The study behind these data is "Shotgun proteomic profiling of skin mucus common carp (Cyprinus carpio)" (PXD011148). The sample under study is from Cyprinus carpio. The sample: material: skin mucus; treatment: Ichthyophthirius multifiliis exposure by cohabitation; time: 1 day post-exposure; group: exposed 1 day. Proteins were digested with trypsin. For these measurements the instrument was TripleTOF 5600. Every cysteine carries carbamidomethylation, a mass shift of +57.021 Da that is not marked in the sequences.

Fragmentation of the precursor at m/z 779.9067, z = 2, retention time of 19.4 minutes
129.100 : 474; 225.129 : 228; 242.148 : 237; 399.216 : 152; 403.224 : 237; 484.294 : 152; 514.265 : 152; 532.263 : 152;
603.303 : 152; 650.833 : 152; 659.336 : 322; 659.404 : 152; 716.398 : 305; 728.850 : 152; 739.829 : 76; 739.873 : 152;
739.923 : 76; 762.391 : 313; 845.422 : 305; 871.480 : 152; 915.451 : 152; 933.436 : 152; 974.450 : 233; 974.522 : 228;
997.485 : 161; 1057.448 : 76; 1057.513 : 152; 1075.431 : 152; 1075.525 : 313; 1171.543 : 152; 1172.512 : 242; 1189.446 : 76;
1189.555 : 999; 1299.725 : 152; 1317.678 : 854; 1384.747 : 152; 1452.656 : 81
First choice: LQKNTEELAEVER
ID confidence: 99%
Not ruled out: none
Mods: none; Monoisotopic mass: 1557.7999 Da; Precursor error: -0.6 ppm; Organism: Cyprinus carpio; Neutral mass: 1557.799 Da
Fragment assignments: 403.224 = y_3 | 532.263 = y_4 | 603.303 = y_5 | 716.398 = y_6 | 845.422 = y_7 | 974.450 = y_8 | 1075.525 = y_9 | 1189.555 = y_10 | 1317.678 = y_11 | 659.336 = y_11++ | 242.148 = b_2 | 484.294 = b_4 | 514.265 = b_9++ | 1057.513 = y_9-H2O | 1171.543 = y_10-H2O | 1172.512 = y_10-NH3 | 650.833 = y_11-NH3++